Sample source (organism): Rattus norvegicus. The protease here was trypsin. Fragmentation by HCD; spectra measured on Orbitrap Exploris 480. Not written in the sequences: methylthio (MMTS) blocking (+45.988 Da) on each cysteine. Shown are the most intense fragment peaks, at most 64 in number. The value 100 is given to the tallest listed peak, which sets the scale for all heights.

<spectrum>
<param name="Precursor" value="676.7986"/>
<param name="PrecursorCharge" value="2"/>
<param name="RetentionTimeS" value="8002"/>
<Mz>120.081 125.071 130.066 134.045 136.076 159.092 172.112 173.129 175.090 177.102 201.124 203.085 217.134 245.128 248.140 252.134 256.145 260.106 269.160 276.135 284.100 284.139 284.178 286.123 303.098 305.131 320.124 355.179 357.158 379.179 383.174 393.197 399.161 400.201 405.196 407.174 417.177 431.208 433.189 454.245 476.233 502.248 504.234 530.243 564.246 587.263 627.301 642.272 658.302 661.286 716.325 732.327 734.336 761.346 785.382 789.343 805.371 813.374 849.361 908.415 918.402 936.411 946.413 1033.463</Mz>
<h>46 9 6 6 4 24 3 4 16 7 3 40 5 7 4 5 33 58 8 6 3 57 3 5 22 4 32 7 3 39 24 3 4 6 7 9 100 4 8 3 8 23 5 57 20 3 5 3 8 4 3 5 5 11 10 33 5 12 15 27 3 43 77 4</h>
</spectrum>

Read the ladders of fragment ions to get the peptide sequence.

The precursor ion at m/z 676.7986 carries charge 2+, so its neutral mass is 1351.583 Da.

The y series is read from the C-terminus and starts from water plus a proton (19.018):
y1 134.045: +115.027 = D
y2 320.124: +186.079 = W
y3 417.177: +97.053 = P
y4 564.246: +147.069 = F
y ion 849.361: +285.115 = an unassigned stretch
y ion 946.413: +97.052 = P
From the end of the y ladder to the whole peptide (MH+): 406.18 = an unassigned stretch

Take a proton (1.007) as the start and read the b series from the N-terminus:
b2 203.085: +202.078 = a gap (could be A + M, or D + S, or T + T, in either order)
b3 260.106: +57.021 = G
b4 407.174: +147.068 = F
b ion 658.302: +251.128 = an unassigned stretch
b ion 789.343: +131.041 = M
b ion 936.411: +147.068 = F
b ion 1033.463: +97.052 = P
Delta (MH+ - H2O - last b): 301.12 = a gap (could be D + W, in either order)

Across the two ladders, b 658.302 to the complement of y 849.361: 154.07 = a gap (could be G + P, in either order)

These singly charged ions give only part of the sequence: (202.078 Da)GFP(154.07 Da)MFPWD.

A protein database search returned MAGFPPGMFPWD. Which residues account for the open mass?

MA accounts for the 202.078 gap (calc. 202.078).
PG accounts for the 154.07 gap (calc. 154.074).
Peptide mass: 1351.573 Da (calculated).

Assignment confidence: very high
Labelled peaks:
m/z 120.081: immonium F
m/z 134.045: y1
m/z 159.092: immonium W
m/z 175.090: a2
m/z 203.085: b2
m/z 217.134: internal FP-CO
m/z 245.128: internal FP
m/z 252.134: internal PPG
m/z 256.145: internal PW-CO
m/z 260.106: b3
m/z 276.135: internal AGF
m/z 284.139: internal PW
m/z 286.123: internal PGM
m/z 320.124: y2
m/z 379.179: a4
m/z 383.174: internal PPGM
m/z 407.174: b4
m/z 417.177: y3
m/z 431.208: internal FPW
m/z 433.189: internal PGMF
m/z 530.243: internal PPGMF
m/z 564.246: y4
m/z 658.302: b7
m/z 716.325: internal PGMFPW
m/z 761.346: a8
m/z 789.343: b8
m/z 849.361: y7
m/z 908.415: a9
m/z 918.402: b9-H2O
m/z 936.411: b9
m/z 946.413: y8
m/z 1033.463: b10